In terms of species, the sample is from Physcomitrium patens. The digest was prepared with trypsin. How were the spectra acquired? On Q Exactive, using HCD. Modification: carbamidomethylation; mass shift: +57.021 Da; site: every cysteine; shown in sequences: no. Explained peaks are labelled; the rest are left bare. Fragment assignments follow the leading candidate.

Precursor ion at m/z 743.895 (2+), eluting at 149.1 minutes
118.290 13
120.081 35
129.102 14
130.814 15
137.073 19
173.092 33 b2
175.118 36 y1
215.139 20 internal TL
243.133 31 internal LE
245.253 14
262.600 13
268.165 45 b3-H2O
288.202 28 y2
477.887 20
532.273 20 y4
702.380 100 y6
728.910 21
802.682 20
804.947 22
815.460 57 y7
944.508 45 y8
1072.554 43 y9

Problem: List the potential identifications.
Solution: ATLEQEIGLDELR
Probability: 0.99